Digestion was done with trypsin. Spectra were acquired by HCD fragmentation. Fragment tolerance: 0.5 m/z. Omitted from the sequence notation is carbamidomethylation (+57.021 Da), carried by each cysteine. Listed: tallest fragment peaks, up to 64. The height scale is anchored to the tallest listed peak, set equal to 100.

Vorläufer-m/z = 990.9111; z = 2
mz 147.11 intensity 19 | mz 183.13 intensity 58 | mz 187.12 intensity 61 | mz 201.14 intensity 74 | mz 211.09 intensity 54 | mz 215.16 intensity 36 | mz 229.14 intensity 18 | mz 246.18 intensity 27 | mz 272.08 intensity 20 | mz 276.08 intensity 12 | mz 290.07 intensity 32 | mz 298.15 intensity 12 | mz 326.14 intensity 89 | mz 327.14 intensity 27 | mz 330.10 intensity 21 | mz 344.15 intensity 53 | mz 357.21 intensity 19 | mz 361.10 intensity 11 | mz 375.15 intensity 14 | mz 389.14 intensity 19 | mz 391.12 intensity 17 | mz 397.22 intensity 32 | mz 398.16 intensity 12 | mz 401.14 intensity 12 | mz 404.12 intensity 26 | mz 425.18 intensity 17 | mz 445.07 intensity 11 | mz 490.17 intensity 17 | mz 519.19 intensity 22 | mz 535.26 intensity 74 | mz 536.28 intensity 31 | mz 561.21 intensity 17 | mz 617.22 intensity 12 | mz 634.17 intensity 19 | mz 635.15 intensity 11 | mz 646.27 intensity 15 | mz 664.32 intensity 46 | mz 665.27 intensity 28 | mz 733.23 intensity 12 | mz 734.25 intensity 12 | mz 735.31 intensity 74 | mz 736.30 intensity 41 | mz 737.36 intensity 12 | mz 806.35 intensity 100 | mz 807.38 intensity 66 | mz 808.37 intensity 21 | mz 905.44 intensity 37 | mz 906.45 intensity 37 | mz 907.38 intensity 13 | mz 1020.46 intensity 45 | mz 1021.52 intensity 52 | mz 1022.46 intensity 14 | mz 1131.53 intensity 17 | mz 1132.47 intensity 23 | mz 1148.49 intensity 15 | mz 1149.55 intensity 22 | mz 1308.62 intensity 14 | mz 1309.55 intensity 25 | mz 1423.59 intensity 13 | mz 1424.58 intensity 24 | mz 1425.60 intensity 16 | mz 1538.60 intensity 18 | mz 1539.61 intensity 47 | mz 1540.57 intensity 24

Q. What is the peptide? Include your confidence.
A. EVDVDDCQDVAAECEVK
How sure: firm

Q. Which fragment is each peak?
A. {"y7+": 806.35, "b3-H2O+": 326.14, "y4+": 535.26, "y6+": 735.31, "a2+": 201.14, "y7+ 13C": 807.38, "b2-H2O+": 211.09, "b3+": 344.15, "y5+": 664.32, "y9+": 1020.46, "y6+ 13C": 736.30, "y8+": 905.44, "y4+ 13C": 536.28, "y2+": 246.18, "y3-H2O+": 357.21, "y1+": 147.11, "b2+": 229.14, "y13+": 1538.60, "y10-NH3+": 1131.53, "b4-H2O+": 425.18, "y10+": 1148.49, "y5-H2O+": 646.27, "y11+": 1308.62, "y3+": 375.15, "y12+": 1423.59}

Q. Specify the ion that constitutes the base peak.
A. m/z 806.35 is identified as y7+, representing the last 7 residues (AAECEVK), charge 1+.

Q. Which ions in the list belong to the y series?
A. y1, y2, y3, y4, y5, y6, y7, y8, y9, y10, y11, y12 and y13.

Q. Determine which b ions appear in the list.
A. b2 and b3.

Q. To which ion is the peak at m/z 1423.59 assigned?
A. m/z 1423.59: y12+, the last 12 residues (DCQDVAAECEVK), charge 1+.